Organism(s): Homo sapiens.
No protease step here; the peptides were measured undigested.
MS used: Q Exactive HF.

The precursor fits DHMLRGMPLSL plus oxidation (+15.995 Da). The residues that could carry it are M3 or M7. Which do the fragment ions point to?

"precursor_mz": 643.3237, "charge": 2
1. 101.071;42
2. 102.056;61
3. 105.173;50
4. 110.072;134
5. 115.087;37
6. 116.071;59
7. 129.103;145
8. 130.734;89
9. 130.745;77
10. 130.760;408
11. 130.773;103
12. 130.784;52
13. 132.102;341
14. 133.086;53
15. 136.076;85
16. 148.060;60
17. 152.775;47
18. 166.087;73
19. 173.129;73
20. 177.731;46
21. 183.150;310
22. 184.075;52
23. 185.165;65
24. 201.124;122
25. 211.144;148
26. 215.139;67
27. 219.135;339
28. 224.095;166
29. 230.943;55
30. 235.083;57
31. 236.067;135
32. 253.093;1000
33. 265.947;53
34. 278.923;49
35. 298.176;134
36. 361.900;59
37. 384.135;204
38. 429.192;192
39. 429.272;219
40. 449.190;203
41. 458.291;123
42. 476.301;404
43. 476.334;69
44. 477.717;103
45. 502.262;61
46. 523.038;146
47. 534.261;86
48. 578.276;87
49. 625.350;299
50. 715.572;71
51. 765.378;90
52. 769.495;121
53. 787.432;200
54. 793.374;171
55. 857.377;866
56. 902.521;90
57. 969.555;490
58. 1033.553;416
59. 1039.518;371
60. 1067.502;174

The observation of b3 at 384.135 and y8 at 902.521 is consistent with M7 and inconsistent with M3. DHMLRGM(ox)PLSL, with M7 as the site.

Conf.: 0.99
Peak annotations:
  132.10 y1
  219.14 y2
  429.27 y4
  902.52 y8
  1033.55 y9
  253.09 b2
  384.14 b3
  857.38 b7
  429.19 b7++
  477.72 b8++
  1067.50 b9
  534.26 b9++
  201.12 y2-H2O
  969.56 y9-CH4SO
  235.08 b2-H2O
  793.37 b7-CH4SO
  1039.52 a9
  183.15 PL-CO internal
  211.14 PL internal
  298.18 PLS internal
  110.07 immonium H